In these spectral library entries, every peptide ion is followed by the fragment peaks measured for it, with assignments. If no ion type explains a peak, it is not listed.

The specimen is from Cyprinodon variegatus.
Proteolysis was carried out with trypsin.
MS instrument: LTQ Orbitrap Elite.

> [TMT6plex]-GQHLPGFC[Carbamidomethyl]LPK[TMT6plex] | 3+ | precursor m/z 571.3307
110.071	351	immonium H
120.081	157	immonium F
230.170	822	whole tag
276.658	323	b3++
287.193	121	b1
302.151	145	internal-PGF
371.172	79	internal-C[Carbamidomethyl]LP
376.275	400	y1
387.257	116	a2
415.251	739	b2
462.182	145	internal-PGFC[Carbamidomethyl]
473.328	999	y2
524.315	521	a3
552.309	918	b3
586.418	124	y3
637.400	85	a4
665.392	282	b4
Assignment confidence: high

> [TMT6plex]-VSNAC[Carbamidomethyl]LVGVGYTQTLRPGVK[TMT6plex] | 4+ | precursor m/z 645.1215
101.071	94	immonium Q
133.043	217	immonium C(cam)
136.076	363	immonium Y
230.170	870	whole tag
301.244	102	a1
329.240	253	b1
376.276	322	y1
416.271	152	b2
530.313	464	b3
573.357	248	a4
601.348	600	b4
614.883	216	y9++
629.419	349	y4
733.384	265	a5
761.382	812	b5
768.496	84	y5-NH3
774.454	161	y12++
852.506	133	y14++
874.463	330	b6
1030.549	113	b8
1391.824	227	y10
1448.840	965	y11
1604.933	999	y13
Assignment confidence: high

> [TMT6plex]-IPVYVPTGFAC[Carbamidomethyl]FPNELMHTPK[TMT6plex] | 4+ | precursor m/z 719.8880
110.071	108	immonium H
120.081	273	immonium F
133.043	46	immonium C(cam)
136.076	549	immonium Y
169.134	68	internal-PV-CO
171.113	103	internal-PT-CO
181.098	72	internal-PT-H2O
197.128	152	internal-PV
199.108	121	internal-PT
204.080	45	internal-AC[Carbamidomethyl]-CO
212.103	139	internal-PN
230.170	470	whole tag
232.075	54	internal-AC[Carbamidomethyl]
238.118	149	internal-PTG-H2O
239.115	46	internal-HT
256.130	129	internal-PTG
276.135	50	internal-GFA
288.134	54	internal-TGF-H2O
306.146	101	internal-TGF
315.260	237	a1
341.146	301	internal-PNE
343.255	836	b1
360.193	87	internal-PVY
376.275	196	y1
379.144	59	internal-FAC[Carbamidomethyl]
403.198	49	internal-PTGF
440.307	142	b2
454.231	118	internal-PNEL
473.329	999	y2
511.381	115	a3
539.376	819	b3
574.374	310	y3
648.355	110	y9++
674.445	288	a4
702.438	958	b4
711.435	178	y4
801.505	289	b5
842.474	127	y5
Assignment confidence: high

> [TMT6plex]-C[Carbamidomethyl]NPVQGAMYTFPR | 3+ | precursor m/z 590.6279
101.071	31	immonium Q
104.052	37	immonium M
120.081	68	immonium F
136.076	81	immonium Y
158.092	40	y1-NH3
175.119	137	y1
230.170	492	whole tag
255.145	133	y2-NH3
257.124	39	internal-QGA
272.171	55	y2
362.205	28	a1
390.201	131	b1
402.214	36	y3-NH3
419.241	29	y3
476.249	152	a2
504.243	999	b2
520.288	52	y4
601.296	44	b3
672.372	40	a4
683.350	97	y5
700.363	53	b4
814.391	67	y6
942.449	116	y8
1070.512	170	y9
Assignment confidence: high